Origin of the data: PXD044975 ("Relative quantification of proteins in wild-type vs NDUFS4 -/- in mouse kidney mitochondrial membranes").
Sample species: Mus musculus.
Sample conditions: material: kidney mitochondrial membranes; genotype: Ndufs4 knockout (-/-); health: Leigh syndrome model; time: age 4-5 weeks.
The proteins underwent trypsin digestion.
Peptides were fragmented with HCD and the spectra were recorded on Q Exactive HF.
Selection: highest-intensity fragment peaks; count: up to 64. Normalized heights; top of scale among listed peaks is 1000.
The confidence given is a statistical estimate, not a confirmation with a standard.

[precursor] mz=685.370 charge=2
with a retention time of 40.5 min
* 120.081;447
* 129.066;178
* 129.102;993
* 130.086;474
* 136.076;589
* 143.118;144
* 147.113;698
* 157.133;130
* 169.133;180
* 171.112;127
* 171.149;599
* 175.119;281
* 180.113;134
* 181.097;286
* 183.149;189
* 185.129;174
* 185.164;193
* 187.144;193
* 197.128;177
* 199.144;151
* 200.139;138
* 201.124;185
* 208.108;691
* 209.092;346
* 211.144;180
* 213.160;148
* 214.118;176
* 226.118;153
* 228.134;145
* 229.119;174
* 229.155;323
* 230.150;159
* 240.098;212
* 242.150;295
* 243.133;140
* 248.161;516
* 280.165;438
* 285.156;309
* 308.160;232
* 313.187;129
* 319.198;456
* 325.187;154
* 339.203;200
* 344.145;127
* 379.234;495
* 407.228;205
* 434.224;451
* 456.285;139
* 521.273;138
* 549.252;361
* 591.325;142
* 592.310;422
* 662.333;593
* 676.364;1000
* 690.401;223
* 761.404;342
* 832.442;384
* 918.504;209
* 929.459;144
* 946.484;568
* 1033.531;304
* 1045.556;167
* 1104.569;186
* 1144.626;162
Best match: QPVVNAVIDDATK (confidence 99%)
Modified residues: none; Chemical formula: C59H100N16O21; Calculated mass: 1368.7249 Da; Share of listed intensity explained: 71%; Cleavages seen: 11 of 12; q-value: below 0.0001; Protein match: Dihydrolipoyllysine-residue succinyltransferase component of 2-oxoglutarate dehydrogenase complex, mitochondrial (Dlst, Q9D2G2); Location: 296-308; Precursor neutral mass: 1368.725 Da
Peaks accounted for:
  129.102 y1-H2O
  130.086 y1-NH3
  143.118 internal-AV-CO
  147.113 y1
  169.133 internal-PV-CO
  171.112 internal-AV
  171.149 internal-VV-CO
  185.164 internal-VI-CO
  197.128 internal-PV
  199.144 internal-VV
  201.124 internal-ID-CO
  208.108 b2-H2O
  209.092 b2-NH3
  213.160 internal-VI
  214.118 internal-VN
  226.118 b2
  229.119 internal-ID
  230.150 y2-H2O
  248.161 y2
  285.156 internal-VNA
  308.160 b3-NH3
  313.187 internal-VVN
  319.198 y3
  325.187 b3
  344.145 internal-IDD
  407.228 b4-NH3
  434.224 y4
  521.273 b5-NH3
  549.252 y5
  591.325 b6-H2O
  592.310 b6-NH3
  662.333 y6
  676.364 precursor-H2O++
  761.404 y7
  832.442 y8
  918.504 b9-H2O
  929.459 y9-NH3
  946.484 y9
  1033.531 b10-H2O
  1045.556 y10
  1104.569 b11-H2O
  1144.626 y11